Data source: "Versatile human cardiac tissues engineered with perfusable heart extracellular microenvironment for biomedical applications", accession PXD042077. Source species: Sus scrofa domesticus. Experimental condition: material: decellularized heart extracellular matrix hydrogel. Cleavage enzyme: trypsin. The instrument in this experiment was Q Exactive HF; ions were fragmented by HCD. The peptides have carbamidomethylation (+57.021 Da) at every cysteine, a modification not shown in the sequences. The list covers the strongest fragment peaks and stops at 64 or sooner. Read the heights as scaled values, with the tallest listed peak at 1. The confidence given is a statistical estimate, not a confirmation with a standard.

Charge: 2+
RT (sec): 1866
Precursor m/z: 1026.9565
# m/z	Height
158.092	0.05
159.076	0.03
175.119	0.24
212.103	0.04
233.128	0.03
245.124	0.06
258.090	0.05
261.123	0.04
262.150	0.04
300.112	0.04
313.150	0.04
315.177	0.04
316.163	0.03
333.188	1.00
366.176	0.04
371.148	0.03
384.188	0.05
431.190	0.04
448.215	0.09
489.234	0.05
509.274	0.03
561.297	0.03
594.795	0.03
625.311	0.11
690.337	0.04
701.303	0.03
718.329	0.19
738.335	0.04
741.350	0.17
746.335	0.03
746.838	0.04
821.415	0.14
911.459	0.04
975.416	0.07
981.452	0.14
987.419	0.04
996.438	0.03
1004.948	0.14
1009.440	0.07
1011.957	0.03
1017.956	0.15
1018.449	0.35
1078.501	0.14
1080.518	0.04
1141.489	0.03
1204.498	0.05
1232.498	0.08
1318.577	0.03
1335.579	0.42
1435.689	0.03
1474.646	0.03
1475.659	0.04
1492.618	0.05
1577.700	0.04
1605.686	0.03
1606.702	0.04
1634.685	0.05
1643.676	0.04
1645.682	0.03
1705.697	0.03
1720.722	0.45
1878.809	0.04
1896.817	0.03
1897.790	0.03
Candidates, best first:
* GTATACRPCPCPYIDASR - 99%
Calculated mass: 2051.8976 Da | Error: +0.4 ppm | Explained intensity: 79% | Bond coverage: 10 of 17 | Precursor neutral mass: 2051.898 Da | Order not fixed by the main ion series: G1-T2, A3-R7, P8-C9, P12-Y13
Fragment assignments: y1 = 175.119, y2 = 262.150, y3 = 333.188, y4 = 448.215, y5 = 561.297, y7 = 821.415, y8 = 981.452, y9 = 1078.501, y11 = 1335.579, b2 = 159.076, b7 = 718.329, b9 = 975.416, b11 = 1232.498, b13 = 1492.618, b14 = 1605.686, b15 = 1720.722, b17 = 1878.809, y1-NH3 = 158.092, y2-NH3 = 245.124, y3-H2O = 315.177, y3-NH3 = 316.163, y4-NH3 = 431.190, y12-NH3 = 1474.646, y13-NH3 = 1634.685, b3-H2O = 212.103, b4-H2O = 313.150, b5-H2O = 384.188, b7-NH3 = 701.303, a7 = 690.337, a11 = 1204.498, a14 = 1577.700, precursor-H2O 2+ = 1017.956, precursor-NH3 2+ = 1018.449, int PY-CO = 233.128, int PC = 258.090, int PY = 261.123, int PYID = 489.234, y12-NH3 M+1 = 1475.659, b14 M+1 = 1606.702